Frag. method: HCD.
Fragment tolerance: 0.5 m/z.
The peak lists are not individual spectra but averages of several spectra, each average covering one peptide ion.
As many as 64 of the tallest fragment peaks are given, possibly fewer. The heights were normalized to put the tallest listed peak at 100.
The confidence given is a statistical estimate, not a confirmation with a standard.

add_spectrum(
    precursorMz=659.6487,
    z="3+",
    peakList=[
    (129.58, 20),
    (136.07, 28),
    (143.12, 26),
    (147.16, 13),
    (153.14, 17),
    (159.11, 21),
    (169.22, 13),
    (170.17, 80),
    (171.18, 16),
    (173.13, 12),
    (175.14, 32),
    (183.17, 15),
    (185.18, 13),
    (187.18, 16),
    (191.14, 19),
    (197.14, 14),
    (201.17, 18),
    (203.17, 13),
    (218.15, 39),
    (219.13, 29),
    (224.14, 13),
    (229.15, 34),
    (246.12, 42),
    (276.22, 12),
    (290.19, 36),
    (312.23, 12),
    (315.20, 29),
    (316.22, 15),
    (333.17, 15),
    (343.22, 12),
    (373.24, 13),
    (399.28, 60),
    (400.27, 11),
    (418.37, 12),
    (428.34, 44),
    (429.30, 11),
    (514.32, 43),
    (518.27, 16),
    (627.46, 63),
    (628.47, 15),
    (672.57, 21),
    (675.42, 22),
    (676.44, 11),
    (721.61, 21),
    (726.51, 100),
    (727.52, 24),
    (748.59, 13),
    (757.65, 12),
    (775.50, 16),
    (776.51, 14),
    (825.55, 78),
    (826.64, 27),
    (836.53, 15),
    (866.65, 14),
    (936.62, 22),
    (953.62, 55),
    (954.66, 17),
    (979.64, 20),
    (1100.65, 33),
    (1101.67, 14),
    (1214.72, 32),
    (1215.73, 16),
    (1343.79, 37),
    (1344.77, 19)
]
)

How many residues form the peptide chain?
Its length is 17 residues.

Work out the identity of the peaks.
175.14 y_1+ +R
312.23 y_2+ +H
399.28 y_3+ +S
514.32 y_4+ +D
627.46 y_5+ +L
726.51 y_6+ +V
825.55 y_7+ +V
953.62 y_8+ +Q
1100.65 y_9+ +F
1214.72 y_10+ +N
1343.79 y_11+ +E
672.57 y_11++
757.65 y_13++ +AV
866.65 y_15++ +SM
246.12 b_2+ +NM
333.17 b_3+ +S
936.62 y_8-NH3+
748.59 y_13-H2O++
229.15 b_2-NH3+
315.20 b_3-H2O+
518.27 b_5-NH3+
218.15 a_2+
400.27 y_3+ 13C
628.47 y_5+ 13C
727.52 y_6+ 13C
826.64 y_7+ 13C
954.66 y_8+ 13C
1101.67 y_9+ 13C
1215.73 y_10+ 13C
1344.77 y_11+ 13C

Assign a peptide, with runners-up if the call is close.
NMSMAVENFQVVLDSHR (confidence 99%)

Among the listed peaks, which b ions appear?
b2 and b3.

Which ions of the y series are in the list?
y1, y2, y3, y4, y5, y6, y7, y8, y9, y10, y11, y13 and y15.